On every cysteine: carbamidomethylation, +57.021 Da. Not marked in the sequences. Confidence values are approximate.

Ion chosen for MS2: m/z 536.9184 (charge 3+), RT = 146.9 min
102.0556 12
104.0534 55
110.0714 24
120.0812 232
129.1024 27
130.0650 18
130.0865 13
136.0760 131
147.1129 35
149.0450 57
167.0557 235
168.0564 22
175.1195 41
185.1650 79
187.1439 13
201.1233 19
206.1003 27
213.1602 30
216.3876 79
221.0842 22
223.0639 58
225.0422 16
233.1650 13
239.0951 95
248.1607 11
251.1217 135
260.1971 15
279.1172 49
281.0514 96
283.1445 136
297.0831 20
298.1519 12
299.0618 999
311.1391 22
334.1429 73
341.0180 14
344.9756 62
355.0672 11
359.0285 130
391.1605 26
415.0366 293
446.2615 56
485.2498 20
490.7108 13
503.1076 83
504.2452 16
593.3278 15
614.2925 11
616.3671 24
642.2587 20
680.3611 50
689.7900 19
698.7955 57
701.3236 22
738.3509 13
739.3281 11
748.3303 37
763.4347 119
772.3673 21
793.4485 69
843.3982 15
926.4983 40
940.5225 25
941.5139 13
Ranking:
1. IVIGMDVAASEFYR + a calcium ion in place of two protons (+37.947 Da) (site open) (prob. 75%)
Observed mass: 1607.733 Da
Assigned peaks: 102.0556 -> imm E, 104.0534 -> imm M, 120.0812 -> imm F, 136.0760 -> imm Y, 175.1195 -> y1, 185.1650 -> a2, 213.1602 -> b2, 485.2498 -> y3, 614.2925 -> y4, 642.2587 -> y11^2+, 689.7900 -> y12-H2O^2+, 698.7955 -> y12^2+, 701.3236 -> y5, 739.3281 -> y13-H2O^2+, 748.3303 -> y13^2+, 772.3673 -> y6, 843.3982 -> y7

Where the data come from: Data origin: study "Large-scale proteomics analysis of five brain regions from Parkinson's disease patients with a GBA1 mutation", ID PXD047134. Sample organism: Homo sapiens. Conditions of this sample: material: brain tissue; clinical group: idiopathic Parkinson's disease. Enzyme: trypsin. MS instrument: Q Exactive HF | fragmentation: HCD.